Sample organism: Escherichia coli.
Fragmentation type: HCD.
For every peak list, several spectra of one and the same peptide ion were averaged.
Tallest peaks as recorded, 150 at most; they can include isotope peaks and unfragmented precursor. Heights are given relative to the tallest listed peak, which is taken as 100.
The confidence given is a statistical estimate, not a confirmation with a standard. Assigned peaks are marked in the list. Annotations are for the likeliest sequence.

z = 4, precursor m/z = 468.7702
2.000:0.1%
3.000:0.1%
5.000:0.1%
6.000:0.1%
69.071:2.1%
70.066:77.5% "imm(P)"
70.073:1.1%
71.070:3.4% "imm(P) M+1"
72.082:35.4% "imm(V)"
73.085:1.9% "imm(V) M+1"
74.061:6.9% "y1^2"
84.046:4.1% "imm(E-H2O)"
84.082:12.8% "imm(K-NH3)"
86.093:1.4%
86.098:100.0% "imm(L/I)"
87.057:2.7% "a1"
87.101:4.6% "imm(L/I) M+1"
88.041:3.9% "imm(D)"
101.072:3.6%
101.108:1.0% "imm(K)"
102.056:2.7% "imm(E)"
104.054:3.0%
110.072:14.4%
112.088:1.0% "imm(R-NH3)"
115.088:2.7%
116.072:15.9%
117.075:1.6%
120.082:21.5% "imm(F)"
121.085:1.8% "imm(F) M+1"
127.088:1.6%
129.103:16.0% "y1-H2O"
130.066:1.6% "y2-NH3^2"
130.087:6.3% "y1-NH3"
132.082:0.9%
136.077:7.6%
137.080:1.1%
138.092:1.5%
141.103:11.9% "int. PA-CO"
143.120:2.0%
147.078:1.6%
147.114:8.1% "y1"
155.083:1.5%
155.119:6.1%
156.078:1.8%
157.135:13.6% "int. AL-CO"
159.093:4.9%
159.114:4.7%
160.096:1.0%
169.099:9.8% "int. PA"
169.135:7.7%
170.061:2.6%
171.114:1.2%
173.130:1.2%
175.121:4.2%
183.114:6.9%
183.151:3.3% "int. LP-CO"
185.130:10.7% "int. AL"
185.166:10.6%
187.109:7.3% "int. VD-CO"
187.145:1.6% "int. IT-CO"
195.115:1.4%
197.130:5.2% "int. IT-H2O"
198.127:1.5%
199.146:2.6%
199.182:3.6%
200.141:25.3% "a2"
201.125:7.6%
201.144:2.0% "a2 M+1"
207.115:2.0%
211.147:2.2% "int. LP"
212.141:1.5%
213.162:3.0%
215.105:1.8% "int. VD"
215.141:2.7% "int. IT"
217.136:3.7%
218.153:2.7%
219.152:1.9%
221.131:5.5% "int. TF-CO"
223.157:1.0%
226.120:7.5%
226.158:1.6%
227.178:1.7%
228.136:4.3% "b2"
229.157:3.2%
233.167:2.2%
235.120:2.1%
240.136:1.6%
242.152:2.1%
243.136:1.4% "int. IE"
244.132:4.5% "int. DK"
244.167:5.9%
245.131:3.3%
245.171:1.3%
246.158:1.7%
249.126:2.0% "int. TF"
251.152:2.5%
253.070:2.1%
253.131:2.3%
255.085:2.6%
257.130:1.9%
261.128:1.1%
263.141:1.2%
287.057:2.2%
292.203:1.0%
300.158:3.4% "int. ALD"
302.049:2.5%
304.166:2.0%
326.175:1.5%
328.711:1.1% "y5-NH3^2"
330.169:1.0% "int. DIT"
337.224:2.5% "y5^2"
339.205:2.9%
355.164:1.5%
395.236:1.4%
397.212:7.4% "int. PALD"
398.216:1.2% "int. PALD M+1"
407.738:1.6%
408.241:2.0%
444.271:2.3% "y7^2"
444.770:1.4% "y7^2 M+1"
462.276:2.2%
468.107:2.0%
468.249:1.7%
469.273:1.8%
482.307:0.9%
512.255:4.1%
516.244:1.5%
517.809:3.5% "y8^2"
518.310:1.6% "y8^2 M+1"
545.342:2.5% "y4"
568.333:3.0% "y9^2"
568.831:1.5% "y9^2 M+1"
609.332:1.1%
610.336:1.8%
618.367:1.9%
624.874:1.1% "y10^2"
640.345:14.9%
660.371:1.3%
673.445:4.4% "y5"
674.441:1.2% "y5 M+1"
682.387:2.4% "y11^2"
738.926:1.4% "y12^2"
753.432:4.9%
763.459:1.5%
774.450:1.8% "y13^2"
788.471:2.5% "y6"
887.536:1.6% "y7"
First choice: NLPALDITFVDKRIEK (near certain, 99%)
Elemental formula: C85H142N22O25; Calculated monoisotopic mass: 1871.0516 Da; Matched intensity: 65%; Bonds covered: 12 of 15; Protein: Exodeoxyribonuclease I (sbcB, P04995); Taxon: Escherichia coli